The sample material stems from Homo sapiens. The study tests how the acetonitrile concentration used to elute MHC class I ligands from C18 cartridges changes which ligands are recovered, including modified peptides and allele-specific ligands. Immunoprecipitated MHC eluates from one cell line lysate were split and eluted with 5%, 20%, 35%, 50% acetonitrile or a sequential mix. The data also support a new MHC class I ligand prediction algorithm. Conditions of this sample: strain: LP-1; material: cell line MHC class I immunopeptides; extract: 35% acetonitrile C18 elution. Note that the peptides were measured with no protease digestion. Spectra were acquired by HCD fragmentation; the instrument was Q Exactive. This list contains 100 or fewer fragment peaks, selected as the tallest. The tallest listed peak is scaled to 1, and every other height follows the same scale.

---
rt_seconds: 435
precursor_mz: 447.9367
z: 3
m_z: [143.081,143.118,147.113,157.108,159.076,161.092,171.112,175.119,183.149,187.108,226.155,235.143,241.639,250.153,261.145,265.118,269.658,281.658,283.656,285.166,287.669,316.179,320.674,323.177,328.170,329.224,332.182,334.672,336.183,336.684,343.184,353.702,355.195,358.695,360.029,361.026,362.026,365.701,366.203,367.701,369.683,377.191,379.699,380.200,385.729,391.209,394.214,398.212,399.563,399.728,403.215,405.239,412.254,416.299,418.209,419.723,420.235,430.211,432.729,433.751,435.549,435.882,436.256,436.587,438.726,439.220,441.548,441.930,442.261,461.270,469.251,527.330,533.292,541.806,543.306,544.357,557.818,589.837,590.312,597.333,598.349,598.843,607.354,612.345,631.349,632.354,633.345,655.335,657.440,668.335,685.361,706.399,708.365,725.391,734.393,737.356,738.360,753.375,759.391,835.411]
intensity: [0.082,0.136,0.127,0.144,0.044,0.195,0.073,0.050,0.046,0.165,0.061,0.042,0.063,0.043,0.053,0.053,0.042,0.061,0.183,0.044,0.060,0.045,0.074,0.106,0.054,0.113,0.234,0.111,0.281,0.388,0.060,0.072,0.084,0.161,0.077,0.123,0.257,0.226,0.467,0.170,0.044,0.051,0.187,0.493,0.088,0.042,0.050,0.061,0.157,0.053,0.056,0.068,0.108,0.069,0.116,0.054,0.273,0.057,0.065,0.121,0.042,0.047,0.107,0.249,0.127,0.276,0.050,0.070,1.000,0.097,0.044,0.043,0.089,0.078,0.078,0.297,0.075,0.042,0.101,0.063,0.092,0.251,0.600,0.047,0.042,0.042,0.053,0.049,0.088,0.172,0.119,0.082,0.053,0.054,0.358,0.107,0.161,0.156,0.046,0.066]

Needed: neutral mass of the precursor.
The m/z less the proton mass (1.00728), all multiplied by 3, is 1340.788 Da.

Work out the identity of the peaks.
p-NH3 3+ = 442.261, y10 2+ = 607.354, y4 = 544.357, y10-NH3 2+ = 598.843, b6-NH3 = 668.335, y1 = 147.113, b6 = 685.361, y5 2+ = 329.224, b6-NH3 2+ = 334.672, b10 2+ = 598.349, b9-NH3 2+ = 533.292, y5 = 657.440, b9 2+ = 541.806, y9 2+ = 557.818, p-H2O 3+ = 441.930, y3 = 416.299, y10 3+ = 405.239, b4-NH3 2+ = 241.639, b6 2+ = 343.184, b7 2+ = 399.728, y4-NH3 = 527.330, b4 2+ = 250.153, b10-NH3 2+ = 589.837, b5-H2O 2+ = 269.658

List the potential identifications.
KVRDGEIQRLK - 99%